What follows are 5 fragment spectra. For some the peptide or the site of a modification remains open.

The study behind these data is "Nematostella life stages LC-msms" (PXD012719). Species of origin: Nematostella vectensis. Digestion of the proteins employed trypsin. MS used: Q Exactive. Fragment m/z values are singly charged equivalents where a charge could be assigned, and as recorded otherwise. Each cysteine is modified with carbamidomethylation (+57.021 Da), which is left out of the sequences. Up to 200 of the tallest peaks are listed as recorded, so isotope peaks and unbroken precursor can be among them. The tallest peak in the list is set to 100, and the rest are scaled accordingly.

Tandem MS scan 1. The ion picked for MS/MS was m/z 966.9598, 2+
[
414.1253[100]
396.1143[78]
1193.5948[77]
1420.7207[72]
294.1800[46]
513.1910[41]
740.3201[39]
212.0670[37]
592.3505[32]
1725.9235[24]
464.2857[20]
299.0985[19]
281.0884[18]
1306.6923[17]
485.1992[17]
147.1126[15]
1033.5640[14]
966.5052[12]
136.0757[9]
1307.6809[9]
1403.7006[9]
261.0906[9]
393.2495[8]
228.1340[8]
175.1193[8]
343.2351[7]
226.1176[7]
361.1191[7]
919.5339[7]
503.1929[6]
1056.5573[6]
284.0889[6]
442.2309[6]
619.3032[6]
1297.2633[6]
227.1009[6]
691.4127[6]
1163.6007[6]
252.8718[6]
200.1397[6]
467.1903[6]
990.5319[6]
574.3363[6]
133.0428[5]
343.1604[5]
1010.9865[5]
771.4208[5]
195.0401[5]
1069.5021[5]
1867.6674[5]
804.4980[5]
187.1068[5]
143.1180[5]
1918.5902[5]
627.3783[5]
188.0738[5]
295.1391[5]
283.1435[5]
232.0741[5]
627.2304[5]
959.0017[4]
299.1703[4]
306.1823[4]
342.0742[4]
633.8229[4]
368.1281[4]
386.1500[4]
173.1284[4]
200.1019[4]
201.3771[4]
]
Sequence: N[-17.0265]NSDVNLCNDLVQAVFK
Confidence: very low
Runners-up: NN[-17.0265]SDVNLCNDLVQAVFK [very low]
The doubt is over which residue is modified.
Assigned peaks for the first candidate: {"147.1126": "y(1)", "294.1800": "y(2)", "393.2495": "y(3)", "464.2857": "y(4)", "592.3505": "y(5)", "691.4127": "y(6)", "804.4980": "y(7)", "919.5339": "y(8)", "1033.5640": "y(9)", "1193.5948": "y(10)", "1306.6923": "y(11)", "1420.7207": "y(12)", "212.0670": "b(2)", "299.0985": "b(3)", "414.1253": "b(4)", "513.1910": "b(5)", "627.2304": "b(6)", "740.3201": "b(7)", "1403.7006": "y(12)-NH3", "195.0401": "b(2)-NH3", "281.0884": "b(3)-H2O", "396.1143": "b(4)-H2O", "485.1992": "a(5)", "200.1019": "int. QA", "200.1397": "int. NL-CO", "228.1340": "int. NL", "299.1703": "int. VQA", "343.1604": "int. NDL", "442.2309": "int. DVNL", "503.1929": "int. LCND", "133.0428": "imm. C(cam)"}

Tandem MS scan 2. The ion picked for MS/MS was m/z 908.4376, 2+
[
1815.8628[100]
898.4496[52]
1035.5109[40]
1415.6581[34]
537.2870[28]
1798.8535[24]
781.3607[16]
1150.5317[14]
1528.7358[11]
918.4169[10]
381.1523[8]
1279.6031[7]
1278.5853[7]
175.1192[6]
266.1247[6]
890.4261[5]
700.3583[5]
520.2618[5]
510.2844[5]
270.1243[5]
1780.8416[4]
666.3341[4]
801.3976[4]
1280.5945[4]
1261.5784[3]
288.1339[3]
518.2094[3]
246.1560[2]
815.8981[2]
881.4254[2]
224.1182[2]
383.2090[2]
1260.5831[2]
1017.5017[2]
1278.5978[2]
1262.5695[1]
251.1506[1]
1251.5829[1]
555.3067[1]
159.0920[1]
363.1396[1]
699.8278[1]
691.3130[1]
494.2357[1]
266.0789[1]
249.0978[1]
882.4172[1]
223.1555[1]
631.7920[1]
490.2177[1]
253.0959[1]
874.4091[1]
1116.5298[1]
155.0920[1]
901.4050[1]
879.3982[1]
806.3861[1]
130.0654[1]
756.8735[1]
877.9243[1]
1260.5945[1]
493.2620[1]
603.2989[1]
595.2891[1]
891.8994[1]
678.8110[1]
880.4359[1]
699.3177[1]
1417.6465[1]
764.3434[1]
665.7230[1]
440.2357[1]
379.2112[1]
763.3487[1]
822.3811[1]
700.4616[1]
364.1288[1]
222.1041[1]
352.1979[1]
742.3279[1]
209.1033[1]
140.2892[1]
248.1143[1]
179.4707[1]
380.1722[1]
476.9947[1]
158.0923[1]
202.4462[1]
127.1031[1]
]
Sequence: WTIHQDHPTYPGHAR
Confidence: very high
Formula: C82H114N26O22
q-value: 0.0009
Assigned peaks: {"175.1192": "y(1)", "246.1560": "y(2)", "383.2090": "y(3)", "440.2357": "y(4)", "537.2870": "y(5)", "700.3583": "y(6)", "801.3976": "y(7)", "898.4496": "y(8)", "1035.5109": "y(9)", "1150.5317": "y(10)", "1278.5978": "y(11)", "1415.6581": "y(12)", "1528.7358": "y(13)", "288.1339": "b(2)", "666.3341": "b(5)", "781.3607": "b(6)", "918.4169": "b(7)", "1116.5298": "b(9)", "158.0923": "y(1)-NH3", "880.4359": "y(8)-H2O", "881.4254": "y(8)-NH3", "1017.5017": "y(9)-H2O", "1260.5831": "y(11)-H2O", "699.3177": "y(12)-H2O²⁺", "806.3861": "y(14)-H2O²⁺", "270.1243": "b(2)-H2O", "520.2618": "b(4)-H2O", "763.3487": "b(6)-H2O", "764.3434": "b(6)-NH3", "901.4050": "b(7)-NH3", "1261.5784": "b(10)-H2O", "890.4261": "a(7)", "1815.8628": "precursor", "209.1033": "int. HA", "223.1555": "int. IH-CO", "251.1506": "int. IH", "266.1247": "int. HQ", "352.1979": "int. TIH", "381.1523": "int. HQD", "494.2357": "int. IHQD", "518.2094": "int. HQDH", "159.0920": "imm. W"}

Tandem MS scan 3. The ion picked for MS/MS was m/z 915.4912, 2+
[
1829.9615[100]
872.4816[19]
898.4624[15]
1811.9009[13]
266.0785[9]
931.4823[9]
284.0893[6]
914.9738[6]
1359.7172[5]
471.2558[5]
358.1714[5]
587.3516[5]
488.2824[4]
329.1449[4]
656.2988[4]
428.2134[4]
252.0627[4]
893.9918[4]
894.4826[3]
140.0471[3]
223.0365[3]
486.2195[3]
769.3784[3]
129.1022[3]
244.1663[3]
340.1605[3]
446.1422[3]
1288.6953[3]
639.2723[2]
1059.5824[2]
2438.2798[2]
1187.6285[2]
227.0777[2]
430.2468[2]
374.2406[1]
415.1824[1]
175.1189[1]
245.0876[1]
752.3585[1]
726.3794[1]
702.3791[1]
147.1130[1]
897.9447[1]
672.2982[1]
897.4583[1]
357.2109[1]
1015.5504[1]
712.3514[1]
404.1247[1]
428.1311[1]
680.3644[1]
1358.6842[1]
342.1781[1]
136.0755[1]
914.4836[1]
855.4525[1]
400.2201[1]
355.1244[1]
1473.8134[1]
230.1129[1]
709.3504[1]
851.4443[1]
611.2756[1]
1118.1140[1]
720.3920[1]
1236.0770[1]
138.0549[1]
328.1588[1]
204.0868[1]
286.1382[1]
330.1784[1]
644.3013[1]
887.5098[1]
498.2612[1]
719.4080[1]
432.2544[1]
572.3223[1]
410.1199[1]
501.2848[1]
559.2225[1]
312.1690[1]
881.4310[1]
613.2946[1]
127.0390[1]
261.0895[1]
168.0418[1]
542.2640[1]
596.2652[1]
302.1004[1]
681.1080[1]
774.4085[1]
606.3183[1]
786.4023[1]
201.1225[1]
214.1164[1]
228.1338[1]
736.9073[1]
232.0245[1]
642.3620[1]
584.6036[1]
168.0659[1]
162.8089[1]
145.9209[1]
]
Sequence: [+43.0058]-GGSIIATQKPDITTAASR
Confidence: very low
Assigned peaks: {"175.1189": "y(1)", "606.3183": "y(6)", "719.4080": "y(7)", "931.4823": "y(9)", "1059.5824": "y(10)", "1187.6285": "y(11)", "1288.6953": "y(12)", "1359.7172": "y(13)", "680.3644": "y(13)²⁺", "736.9073": "y(14)²⁺", "245.0876": "b(3)", "358.1714": "b(4)", "471.2558": "b(5)", "702.3791": "y(7)-NH3", "140.0471": "b(2)-H2O", "227.0777": "b(3)-H2O", "340.1605": "b(4)-H2O", "330.1784": "a(4)", "1829.9615": "precursor"}

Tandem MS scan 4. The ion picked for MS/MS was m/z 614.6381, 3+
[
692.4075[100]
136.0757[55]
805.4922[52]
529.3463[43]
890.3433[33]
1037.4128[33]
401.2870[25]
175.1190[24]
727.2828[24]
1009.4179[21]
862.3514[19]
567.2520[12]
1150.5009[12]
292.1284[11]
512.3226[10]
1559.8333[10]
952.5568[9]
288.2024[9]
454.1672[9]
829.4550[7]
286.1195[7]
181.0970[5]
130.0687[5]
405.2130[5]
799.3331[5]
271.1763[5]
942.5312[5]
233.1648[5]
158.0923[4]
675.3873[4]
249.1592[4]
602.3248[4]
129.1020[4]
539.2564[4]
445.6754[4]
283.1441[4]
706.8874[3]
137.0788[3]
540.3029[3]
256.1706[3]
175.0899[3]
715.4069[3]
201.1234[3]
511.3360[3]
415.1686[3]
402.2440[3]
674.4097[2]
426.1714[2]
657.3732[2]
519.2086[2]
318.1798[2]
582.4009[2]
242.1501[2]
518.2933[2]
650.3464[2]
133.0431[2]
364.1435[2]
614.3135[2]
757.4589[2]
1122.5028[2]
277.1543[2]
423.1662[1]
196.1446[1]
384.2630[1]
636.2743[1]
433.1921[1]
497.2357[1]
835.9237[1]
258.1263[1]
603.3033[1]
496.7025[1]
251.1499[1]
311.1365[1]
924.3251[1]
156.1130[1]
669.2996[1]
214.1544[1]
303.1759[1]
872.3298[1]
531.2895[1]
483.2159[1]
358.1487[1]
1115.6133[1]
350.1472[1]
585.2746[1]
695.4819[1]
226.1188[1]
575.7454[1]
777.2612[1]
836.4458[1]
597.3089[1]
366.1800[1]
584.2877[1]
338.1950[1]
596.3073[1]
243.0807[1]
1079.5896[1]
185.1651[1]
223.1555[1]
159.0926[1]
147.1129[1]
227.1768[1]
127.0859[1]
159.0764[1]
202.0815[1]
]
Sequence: SNDHICYFLYQILR
Confidence: very high
Formula: C84H124N22O23S
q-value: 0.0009
Organism: Nematostella vectensis
Assigned peaks: {"175.1190": "y(1)", "288.2024": "y(2)", "401.2870": "y(3)", "529.3463": "y(4)", "692.4075": "y(5)", "805.4922": "y(6)", "952.5568": "y(7)", "1115.6133": "y(8)", "202.0815": "b(2)", "454.1672": "b(4)", "567.2520": "b(5)", "727.2828": "b(6)", "364.1435": "b(6)²⁺", "890.3433": "b(7)", "445.6754": "b(7)²⁺", "1037.4128": "b(8)", "519.2086": "b(8)²⁺", "1150.5009": "b(9)", "575.7454": "b(9)²⁺", "158.0923": "y(1)-NH3", "271.1763": "y(2)-NH3", "384.2630": "y(3)-NH3", "511.3360": "y(4)-H2O", "512.3226": "y(4)-NH3", "675.3873": "y(5)-NH3", "338.1950": "y(5)-NH3²⁺", "872.3298": "b(7)-H2O", "426.1714": "a(4)", "539.2564": "a(5)", "862.3514": "a(7)", "1009.4179": "a(8)", "1122.5028": "a(9)", "214.1544": "int. QI-CO", "223.1555": "int. HI-CO", "227.1768": "int. IL", "242.1501": "int. QI", "249.1592": "int. LY-CO", "251.1499": "int. HI", "277.1543": "int. LY", "283.1441": "int. YF-CO", "292.1284": "int. YQ", "311.1365": "int. YF", "405.2130": "int. LYQ", "518.2933": "int. LYQI", "133.0431": "imm. C(cam)", "136.0757": "imm. Y", "137.0788": "imm. Y+i"}

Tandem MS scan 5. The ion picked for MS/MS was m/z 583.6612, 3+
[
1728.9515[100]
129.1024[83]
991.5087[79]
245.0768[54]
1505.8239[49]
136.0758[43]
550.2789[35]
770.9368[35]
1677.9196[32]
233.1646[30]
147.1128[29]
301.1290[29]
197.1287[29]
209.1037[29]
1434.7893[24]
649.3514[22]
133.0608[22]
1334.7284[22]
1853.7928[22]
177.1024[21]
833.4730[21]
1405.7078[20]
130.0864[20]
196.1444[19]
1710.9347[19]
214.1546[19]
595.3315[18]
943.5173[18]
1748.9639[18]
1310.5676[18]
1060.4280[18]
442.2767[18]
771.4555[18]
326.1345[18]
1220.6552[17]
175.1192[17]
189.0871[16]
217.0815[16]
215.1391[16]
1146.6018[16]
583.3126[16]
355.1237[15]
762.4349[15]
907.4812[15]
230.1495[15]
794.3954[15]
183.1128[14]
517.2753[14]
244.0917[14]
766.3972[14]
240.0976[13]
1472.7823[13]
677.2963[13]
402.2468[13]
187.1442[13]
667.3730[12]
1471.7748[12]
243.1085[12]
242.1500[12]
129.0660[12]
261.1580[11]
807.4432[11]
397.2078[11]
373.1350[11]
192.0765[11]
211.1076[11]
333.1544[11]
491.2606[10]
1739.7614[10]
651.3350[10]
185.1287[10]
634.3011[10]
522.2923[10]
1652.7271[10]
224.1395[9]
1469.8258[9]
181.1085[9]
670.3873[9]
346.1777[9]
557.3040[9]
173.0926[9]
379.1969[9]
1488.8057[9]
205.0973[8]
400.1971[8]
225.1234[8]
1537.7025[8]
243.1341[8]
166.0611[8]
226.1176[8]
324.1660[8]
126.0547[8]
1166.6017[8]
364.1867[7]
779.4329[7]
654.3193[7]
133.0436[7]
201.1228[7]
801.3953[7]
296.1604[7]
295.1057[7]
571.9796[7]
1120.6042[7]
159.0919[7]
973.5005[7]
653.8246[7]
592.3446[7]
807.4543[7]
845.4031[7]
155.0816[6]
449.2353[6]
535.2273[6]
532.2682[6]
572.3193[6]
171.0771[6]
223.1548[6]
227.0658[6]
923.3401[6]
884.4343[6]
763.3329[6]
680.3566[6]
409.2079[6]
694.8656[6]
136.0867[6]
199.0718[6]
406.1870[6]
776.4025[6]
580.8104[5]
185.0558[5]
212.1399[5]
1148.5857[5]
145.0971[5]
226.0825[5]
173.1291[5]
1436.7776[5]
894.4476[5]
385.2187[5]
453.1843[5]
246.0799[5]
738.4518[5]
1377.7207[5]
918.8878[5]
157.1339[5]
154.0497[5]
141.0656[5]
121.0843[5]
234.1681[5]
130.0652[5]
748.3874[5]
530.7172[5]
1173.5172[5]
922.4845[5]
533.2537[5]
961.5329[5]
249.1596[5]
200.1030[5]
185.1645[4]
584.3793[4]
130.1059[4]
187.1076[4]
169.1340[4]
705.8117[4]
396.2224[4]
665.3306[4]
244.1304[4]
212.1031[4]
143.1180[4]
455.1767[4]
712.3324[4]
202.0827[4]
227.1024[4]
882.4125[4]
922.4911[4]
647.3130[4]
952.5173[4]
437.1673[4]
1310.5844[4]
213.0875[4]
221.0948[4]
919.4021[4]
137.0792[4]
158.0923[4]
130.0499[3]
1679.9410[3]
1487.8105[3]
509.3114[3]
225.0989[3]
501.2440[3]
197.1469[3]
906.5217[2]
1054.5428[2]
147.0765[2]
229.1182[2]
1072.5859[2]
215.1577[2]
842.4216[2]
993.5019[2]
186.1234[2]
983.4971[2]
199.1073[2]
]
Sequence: QLATLTKPDKELFDK at M+2
Confidence: very high
Formula: C79H131N19O25
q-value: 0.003
Organism: Nematostella vectensis
Assigned peaks: {"147.1128": "y(1)", "409.2079": "y(3)", "522.2923": "y(4)", "651.3350": "y(5)", "779.4329": "y(6)", "991.5087": "y(8)", "1220.6552": "y(10)", "667.3730": "y(11)²⁺", "1434.7893": "y(12)", "1505.8239": "y(13)", "242.1500": "b(2)", "129.1024": "y(1)-H2O", "130.0864": "y(1)-NH3", "244.1304": "y(2)-H2O", "973.5005": "y(8)-H2O", "1487.8105": "y(13)-H2O", "1488.8057": "y(13)-NH3", "224.1395": "b(2)-H2O", "225.1234": "b(2)-NH3", "296.1604": "b(3)-NH3", "396.2224": "b(4)-H2O", "397.2078": "b(4)-NH3", "509.3114": "b(5)-H2O", "738.4518": "b(7)-H2O", "214.1546": "a(2)", "215.1577": "a(2)+i"}